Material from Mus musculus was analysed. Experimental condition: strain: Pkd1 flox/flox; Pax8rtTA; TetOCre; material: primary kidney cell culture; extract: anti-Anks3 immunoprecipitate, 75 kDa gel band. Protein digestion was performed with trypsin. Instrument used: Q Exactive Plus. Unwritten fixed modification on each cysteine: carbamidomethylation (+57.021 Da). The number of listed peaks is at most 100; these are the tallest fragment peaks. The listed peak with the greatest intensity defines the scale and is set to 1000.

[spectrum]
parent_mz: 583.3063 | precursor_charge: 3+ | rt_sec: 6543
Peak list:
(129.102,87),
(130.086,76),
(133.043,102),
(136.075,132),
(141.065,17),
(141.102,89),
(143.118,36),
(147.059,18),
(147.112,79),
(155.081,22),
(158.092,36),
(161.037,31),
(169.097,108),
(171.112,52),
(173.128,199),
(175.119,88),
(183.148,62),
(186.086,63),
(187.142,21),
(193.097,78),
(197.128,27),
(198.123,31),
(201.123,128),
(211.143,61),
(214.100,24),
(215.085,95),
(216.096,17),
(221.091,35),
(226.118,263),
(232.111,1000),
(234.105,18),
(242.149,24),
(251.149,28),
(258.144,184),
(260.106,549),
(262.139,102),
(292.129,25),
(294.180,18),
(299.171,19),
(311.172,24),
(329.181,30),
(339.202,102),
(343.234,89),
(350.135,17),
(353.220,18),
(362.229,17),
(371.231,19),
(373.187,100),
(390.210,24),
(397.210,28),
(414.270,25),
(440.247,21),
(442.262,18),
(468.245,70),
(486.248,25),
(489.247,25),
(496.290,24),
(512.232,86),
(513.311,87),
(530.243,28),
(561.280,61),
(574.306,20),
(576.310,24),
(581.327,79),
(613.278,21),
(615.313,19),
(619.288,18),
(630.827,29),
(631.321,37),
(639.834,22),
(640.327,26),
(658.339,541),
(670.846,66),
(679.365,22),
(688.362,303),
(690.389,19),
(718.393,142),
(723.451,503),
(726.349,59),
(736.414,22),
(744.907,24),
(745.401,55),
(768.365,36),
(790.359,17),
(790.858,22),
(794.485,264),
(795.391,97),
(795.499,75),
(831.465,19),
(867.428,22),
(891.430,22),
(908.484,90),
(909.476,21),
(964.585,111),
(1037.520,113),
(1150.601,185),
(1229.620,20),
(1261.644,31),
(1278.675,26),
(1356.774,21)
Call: CVLPQLELHPGLEDK
Reliability: 99%
PTMs: only the fixed ones
Precursor error: -0.2 ppm
Intensity explained: 58%
Bonds covered: 12 of 14
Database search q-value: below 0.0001
Protein match: E3 ubiquitin-protein ligase TRIM56 (Trim56, Q80VI1)
Position in protein: 347-361
Organism: Mus musculus
Measured neutral mass: 1746.897 Da
Peak annotations: {"129.102": "y1-H2O", "130.086": "y1-NH3", "133.043": "a1", "143.118": "GL-CO internal", "147.112": "y1", "155.081": "PG internal", "171.112": "GL internal", "183.148": "LP-CO internal", "198.123": "PQ-CO internal", "211.143": "LP internal", "226.118": "PQ internal", "232.111": "a2", "242.149": "QL internal", "251.149": "LH internal", "260.106": "b2", "262.139": "y2", "339.202": "LPQ internal", "373.187": "b3", "397.210": "PGLE internal", "468.245": "PQLE internal", "486.248": "y4-H2O", "512.232": "PGLED internal", "561.280": "y5", "581.327": "PQLEL internal", "630.827": "y11-H2O²⁺", "631.321": "y11-NH3²⁺", "639.834": "y11²⁺", "640.327": "y6-H2O", "658.339": "y6", "670.846": "b12-NH3²⁺", "679.365": "b12²⁺", "688.362": "y12²⁺", "744.907": "y13²⁺", "795.391": "y7", "908.484": "y8", "1037.520": "y9", "1150.601": "y10", "1261.644": "y11-NH3", "1278.675": "y11"}